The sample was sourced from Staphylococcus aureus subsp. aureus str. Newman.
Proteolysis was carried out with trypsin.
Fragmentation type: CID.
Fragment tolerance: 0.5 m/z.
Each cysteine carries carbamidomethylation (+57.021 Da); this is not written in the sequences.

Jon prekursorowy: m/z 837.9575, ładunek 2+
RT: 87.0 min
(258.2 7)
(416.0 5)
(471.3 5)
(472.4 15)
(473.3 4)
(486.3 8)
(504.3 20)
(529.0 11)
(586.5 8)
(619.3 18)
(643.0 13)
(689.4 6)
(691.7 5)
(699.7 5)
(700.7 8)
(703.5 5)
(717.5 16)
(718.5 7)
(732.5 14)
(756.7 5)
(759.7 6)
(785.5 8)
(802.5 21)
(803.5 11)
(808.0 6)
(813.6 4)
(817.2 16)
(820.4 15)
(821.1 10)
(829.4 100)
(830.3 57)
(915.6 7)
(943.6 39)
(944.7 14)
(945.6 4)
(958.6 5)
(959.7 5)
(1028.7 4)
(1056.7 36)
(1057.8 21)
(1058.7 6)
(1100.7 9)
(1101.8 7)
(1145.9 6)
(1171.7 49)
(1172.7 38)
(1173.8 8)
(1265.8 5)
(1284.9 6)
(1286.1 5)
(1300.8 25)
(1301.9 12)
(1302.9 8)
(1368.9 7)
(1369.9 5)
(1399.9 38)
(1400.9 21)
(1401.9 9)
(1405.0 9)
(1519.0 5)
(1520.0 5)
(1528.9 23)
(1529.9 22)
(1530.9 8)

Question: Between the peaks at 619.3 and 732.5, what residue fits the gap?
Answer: It works out to 113.2, which fits leucine or isoleucine (L/I) (residue mass 113.1).

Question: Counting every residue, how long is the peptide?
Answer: Length: 14 residues.

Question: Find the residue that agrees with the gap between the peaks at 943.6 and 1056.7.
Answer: Spacing 113.1 -> leucine or isoleucine (L/I), residue mass 113.1.

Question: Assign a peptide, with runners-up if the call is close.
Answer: RNPYSVILLDEVEK
ID confidence: 99%

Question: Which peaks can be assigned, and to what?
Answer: y2-H2O at 258.2, b8²⁺ at 472.4, y4-H2O at 486.3, y4 at 504.3, b9²⁺ at 529.0, b10²⁺ at 586.5, y5 at 619.3, a6 at 689.4, b12²⁺ at 700.7, b6 at 717.5, b6 M+1 at 718.5, y6 at 732.5, a7 at 802.5, b7-NH3 at 813.6, precursor-H2O²⁺ at 829.4, a8 at 915.6, b8 at 943.6, b8 M+1 at 944.7, y8 at 958.6, a9 at 1028.7, b9 at 1056.7, b10 at 1171.7, b10 M+1 at 1172.7, b11 at 1300.8, b11 M+1 at 1301.9, b12 at 1399.9, b12 M+1 at 1400.9, y12 at 1405.0, y13 at 1519.0, y13 M+1 at 1520.0, b13 at 1528.9, b13 M+1 at 1529.9

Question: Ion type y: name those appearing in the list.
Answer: y4, y5, y6, y8, y12 and y13.

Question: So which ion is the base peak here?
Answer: At m/z 829.4: precursor-H2O²⁺, corresponding to the whole peptide after loss of water.

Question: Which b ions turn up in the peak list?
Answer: b6, b8, b9, b10, b11, b12 and b13.

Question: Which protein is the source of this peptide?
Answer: Chaperone protein ClpB (clpB, Q99VB5), residues 672 to 685.